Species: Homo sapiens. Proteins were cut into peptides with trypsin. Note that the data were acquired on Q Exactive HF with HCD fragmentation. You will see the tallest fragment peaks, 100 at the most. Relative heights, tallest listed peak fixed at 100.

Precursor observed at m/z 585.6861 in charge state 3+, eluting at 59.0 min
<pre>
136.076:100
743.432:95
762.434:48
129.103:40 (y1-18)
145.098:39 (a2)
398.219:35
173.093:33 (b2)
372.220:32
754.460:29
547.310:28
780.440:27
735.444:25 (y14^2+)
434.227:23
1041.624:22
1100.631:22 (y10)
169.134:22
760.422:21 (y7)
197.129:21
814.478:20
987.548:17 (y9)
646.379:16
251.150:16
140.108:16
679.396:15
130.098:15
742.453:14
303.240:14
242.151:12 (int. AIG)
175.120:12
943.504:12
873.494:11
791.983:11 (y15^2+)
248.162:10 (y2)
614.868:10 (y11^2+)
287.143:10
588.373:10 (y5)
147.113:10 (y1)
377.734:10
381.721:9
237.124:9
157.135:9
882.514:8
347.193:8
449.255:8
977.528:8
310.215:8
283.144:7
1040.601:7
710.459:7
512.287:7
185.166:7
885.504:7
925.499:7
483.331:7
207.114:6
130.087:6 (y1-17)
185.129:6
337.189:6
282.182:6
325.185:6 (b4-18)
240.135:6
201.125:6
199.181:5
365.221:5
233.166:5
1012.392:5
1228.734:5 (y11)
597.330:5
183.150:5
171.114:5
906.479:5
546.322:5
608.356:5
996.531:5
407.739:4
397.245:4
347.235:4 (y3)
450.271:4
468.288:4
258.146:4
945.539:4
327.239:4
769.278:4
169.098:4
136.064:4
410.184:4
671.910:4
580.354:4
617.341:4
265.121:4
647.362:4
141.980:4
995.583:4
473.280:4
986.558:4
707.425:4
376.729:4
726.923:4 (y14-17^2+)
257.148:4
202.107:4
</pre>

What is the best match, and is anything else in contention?
TAIGALKLNIGDLQVTK - 99%
Looks chimeric with: IHFPLATYAPVISAEK (3+), giving b2 251.150, y3 347.193, b3 398.219, y4 434.227, y5 547.310, b5 608.356, y6 646.379, b6 679.396, y7 743.432, b7 780.440, b8 943.504, y9 977.528